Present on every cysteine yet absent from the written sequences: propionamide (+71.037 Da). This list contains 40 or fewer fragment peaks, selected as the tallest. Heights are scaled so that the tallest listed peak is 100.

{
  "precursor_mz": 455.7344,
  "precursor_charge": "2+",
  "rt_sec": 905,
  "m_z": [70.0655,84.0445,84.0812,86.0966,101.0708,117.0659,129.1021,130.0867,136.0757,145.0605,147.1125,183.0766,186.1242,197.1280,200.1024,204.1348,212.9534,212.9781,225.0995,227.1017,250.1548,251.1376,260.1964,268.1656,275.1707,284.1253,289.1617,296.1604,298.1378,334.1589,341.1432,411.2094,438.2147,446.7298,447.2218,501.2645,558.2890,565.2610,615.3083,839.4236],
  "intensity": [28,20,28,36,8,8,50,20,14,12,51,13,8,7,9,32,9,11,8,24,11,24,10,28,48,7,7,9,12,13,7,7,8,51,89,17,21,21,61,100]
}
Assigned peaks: {"imm P": 70.07, "imm E-H2O": 84.04, "imm K-NH3": 84.08, "imm L/I": 86.10, "y1-H2O": 129.10, "y1-NH3": 130.09, "y1": 147.11, "b2": 183.08, "y2-H2O": 186.12, "y2": 204.13, "int(PE)": 227.10, "y5^2": 251.14, "a3": 268.17, "y3": 275.17, "int(GPE)": 284.13, "b3": 296.16, "int(PEA)": 298.14, "int(GGPE)": 341.14, "y9-H2O^2": 411.21, "p-H2O^2": 446.73, "p-NH3^2": 447.22, "y5": 501.26, "y6": 558.29, "y7": 615.31, "y9": 839.42}
Sequences that fit:
#1 AQ(-nh3)LGGPEAGK (65%)

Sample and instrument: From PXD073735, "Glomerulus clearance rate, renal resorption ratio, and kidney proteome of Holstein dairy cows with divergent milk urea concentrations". Organism: Bos taurus. The sample: strain: German Holstein; material: kidney cortex and medulla; medium: total mixed ration, 15% crude protein. Protease used: trypsin. Spectrometer: Q Exactive HF.